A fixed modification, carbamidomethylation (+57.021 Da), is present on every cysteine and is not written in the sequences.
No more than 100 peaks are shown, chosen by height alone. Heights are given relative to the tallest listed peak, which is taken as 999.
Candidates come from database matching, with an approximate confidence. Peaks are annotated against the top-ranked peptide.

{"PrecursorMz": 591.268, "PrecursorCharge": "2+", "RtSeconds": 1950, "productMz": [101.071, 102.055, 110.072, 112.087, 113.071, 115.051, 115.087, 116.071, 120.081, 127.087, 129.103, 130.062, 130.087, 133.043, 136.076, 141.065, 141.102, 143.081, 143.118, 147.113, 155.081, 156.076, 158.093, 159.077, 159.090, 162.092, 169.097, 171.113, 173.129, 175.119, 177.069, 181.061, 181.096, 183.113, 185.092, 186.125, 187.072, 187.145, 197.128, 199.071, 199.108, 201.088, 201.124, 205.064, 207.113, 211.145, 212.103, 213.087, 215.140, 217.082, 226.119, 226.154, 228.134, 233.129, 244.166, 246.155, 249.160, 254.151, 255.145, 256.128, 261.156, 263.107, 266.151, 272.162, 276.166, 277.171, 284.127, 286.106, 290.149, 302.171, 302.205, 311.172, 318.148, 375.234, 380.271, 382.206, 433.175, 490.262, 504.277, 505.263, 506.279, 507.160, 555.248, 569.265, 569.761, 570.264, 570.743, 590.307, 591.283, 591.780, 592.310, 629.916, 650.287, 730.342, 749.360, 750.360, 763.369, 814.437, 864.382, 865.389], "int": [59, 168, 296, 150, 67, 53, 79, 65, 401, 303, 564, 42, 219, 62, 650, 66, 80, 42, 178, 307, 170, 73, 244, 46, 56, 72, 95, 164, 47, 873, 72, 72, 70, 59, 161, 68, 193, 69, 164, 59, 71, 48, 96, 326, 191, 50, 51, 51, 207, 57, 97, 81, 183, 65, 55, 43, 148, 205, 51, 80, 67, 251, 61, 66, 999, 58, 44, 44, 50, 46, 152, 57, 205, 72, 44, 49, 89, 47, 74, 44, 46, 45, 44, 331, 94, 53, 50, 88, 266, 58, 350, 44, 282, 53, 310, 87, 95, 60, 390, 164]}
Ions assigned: 175.119 y1 +R, 276.166 y2 +T, 490.262 y4 +VD, 650.287 y5 +C, 749.360 y6 +V, 864.382 y7 +D, 205.064 b2 +M[Oxidation]G, 318.148 b3 +L, 433.175 b4 +D, 158.093 y1-NH3, 141.065 b2-CH4SO, 254.151 b3-CH4SO, 177.069 a2, 112.087 imm R-NH3, 133.043 imm C(cam), 277.171 y2 iso1, 750.360 y6 iso1, 865.389 y7 iso1
Candidates:
1) M[Oxidation]GLDVCVDTR 0.99
Formula: C46H80N14O18S2; Calculated monoisotopic mass: 1180.5216 Da; Explained intensity: 32%; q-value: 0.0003; Source protein: ABC transporter domain-containing protein (PHATRDRAFT_44756, B7FVI8); Residues: 169-178; Species: Phaeodactylum tricornutum; Observed mass: 1180.521 Da

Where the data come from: Sampled organism(s): Phaeodactylum tricornutum. The sample: strain: Pt1 CCMP2561; material: cells; time: 7 days. Digestion: trypsin. Precursors were fragmented using HCD; instrument: Q Exactive HF.